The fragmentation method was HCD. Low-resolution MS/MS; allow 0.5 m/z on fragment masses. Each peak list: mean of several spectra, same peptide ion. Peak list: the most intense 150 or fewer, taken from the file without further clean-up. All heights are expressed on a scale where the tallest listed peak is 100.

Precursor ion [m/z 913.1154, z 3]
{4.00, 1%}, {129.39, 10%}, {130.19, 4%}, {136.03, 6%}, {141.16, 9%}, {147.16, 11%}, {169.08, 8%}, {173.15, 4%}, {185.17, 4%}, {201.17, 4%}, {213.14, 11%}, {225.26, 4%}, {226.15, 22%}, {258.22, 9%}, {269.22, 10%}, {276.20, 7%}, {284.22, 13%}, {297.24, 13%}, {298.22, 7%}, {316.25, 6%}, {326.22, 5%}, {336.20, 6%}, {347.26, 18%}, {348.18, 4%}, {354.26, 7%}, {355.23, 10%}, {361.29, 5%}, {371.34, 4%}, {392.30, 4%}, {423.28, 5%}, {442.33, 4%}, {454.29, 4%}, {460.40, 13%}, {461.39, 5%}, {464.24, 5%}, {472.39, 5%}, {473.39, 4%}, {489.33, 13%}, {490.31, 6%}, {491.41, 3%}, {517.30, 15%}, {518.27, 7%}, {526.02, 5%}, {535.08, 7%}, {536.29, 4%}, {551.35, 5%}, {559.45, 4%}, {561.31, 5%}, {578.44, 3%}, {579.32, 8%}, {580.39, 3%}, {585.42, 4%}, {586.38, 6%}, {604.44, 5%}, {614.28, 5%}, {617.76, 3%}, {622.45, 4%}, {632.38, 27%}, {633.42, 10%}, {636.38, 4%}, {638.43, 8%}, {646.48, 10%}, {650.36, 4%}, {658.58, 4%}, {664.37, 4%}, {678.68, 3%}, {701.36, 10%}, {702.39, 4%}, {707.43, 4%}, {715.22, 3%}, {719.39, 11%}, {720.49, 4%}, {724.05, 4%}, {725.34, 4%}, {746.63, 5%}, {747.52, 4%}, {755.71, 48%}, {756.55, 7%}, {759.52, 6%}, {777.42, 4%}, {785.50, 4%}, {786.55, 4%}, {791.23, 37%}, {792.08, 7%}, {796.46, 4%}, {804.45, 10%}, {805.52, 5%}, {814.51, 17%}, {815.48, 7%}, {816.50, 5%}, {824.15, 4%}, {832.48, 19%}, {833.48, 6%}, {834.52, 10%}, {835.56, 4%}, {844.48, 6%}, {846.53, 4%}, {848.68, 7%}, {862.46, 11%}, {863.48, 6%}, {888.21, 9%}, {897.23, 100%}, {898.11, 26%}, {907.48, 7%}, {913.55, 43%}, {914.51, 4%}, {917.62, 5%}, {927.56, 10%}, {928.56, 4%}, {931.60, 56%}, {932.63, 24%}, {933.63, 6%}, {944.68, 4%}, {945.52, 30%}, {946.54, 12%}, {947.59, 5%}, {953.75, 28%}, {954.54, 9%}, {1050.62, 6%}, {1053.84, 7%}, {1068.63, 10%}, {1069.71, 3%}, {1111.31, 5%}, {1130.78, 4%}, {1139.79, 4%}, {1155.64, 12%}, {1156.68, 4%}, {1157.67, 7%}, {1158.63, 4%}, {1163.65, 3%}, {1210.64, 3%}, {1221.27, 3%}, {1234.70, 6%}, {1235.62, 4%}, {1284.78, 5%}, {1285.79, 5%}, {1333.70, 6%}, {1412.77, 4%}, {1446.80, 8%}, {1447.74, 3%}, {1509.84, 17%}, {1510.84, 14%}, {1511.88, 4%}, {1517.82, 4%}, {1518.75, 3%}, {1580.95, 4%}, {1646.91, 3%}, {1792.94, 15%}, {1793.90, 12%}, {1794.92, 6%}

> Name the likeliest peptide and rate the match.
PAGAGYDSIIPDAPGAESHPSTSVIAEK
Confidence: 99%
Alternative assignments: none

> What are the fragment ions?
a2 (141.16) | y1 (147.16) | b2 (169.08) | b3 (226.15) | y2-H2O (258.22) | a4 (269.22) | y2 (276.20) | b4 (297.24) | b5-H2O (336.20) | y3 (347.26) | b5 (354.26) | y4-H2O (442.33) | y4 (460.40) | y4+i (461.39) | a6 (489.33) | b6 (517.30) | y5 (559.45) | b7 (632.38) | b7+i (633.42) | y6 (646.48) | b8-H2O (701.36) | b8-H2O+i (702.39) | b8 (719.39) | b8+i (720.49) | y15(2+) (755.71) | y16(2+) (791.23) | a9 (804.45) | b9-H2O or y24(3+) (814.51) | b9 (832.48) | b9+i (833.48) | y8 (834.52) | y17(2+) (848.68) | y18-H2O(2+) (888.21) | y18(2+) (897.23) | b10-H2O (927.56) | b10-H2O+i (928.56) | y9 (931.60) | y9+i (932.63) | b10 (945.52) | b10+i (946.54) | y19(2+) (953.75) | y10-H2O (1050.62) | y10 (1068.63) | y10+i (1069.71) | y22(2+) (1111.31) | y11 (1155.64) | y11+i (1156.68) | b12 (1157.67) | b12+i (1158.63) | b13-H2O (1210.64) | y24(2+) (1221.27) | y12 (1284.78) | y12+i (1285.79) | y14 (1412.77) | y15 (1509.84) | y15+i (1510.84) | y16 (1580.95) | y18 (1792.94) | y18+i (1793.90)

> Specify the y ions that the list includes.
y1, y2, y3, y4, y5, y6, y8, y9, y10, y11, y12, y14, y15, y16, y17, y18, y19, y22 and y24.

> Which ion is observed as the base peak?
The identity of the m/z 897.23 peak is y18(2+): the last 18 residues (PDAPGAESHPSTSVIAEK), charge 2+.

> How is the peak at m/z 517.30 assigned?
What appears at m/z 517.30 is b6, namely the first 6 residues (PAGAGY), charge 1+.